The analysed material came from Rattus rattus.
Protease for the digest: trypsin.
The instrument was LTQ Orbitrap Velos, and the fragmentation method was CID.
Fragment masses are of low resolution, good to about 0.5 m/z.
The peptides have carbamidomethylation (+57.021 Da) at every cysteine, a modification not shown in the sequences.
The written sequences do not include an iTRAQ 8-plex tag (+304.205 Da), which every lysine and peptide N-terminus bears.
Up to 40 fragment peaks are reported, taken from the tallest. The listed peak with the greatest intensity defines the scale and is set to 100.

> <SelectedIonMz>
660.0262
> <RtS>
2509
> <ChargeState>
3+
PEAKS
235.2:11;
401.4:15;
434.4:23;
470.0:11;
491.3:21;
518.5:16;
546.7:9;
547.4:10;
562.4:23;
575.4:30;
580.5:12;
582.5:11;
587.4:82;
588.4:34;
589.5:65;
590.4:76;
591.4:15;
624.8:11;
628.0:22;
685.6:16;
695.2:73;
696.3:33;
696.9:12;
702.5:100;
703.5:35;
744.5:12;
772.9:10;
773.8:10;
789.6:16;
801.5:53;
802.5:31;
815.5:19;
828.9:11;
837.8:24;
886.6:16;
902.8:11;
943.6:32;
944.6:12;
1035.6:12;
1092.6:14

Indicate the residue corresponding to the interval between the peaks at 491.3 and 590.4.
The step is 99.1; valine (V) has residue mass 99.1 and matches it.

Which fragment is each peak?
y6 702.5
y5 587.4
b3 590.4
y14 2+ 695.2
b10 2+ 589.5
y7 801.5
y6 M+1 703.5
y5 M+1 588.4
b8 943.6
y7 M+1 802.5
b1 434.4
a3 562.4
b2 491.3
b6 815.5
b7 886.6
b14 2+ 789.6
y9 2+ 518.5
b3 M+1 591.4
y3 401.4
y10 1092.6
b8 M+1 944.6
b10-H2O 2+ 580.5
y9 1035.6
b5 or y15 2+ 744.5
b16 2+ 902.8
y11 2+ 582.5
y8 2+ 470.0
y16 2+ 772.9
y10 2+ 546.7

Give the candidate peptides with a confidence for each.
EGVPGAAGPHVDGELLR [99%]

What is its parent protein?
GRIP1-associated protein 1 (Gripap1, Q9JHZ4, Rattus norvegicus), residues 119 to 135.

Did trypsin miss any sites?
No missed cleavages.

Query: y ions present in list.
y3, y5, y6, y7, y8, y9, y10, y11, y14 and y16.

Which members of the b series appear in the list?
b1, b2, b3, b6, b7, b8, b10, b14 and b16.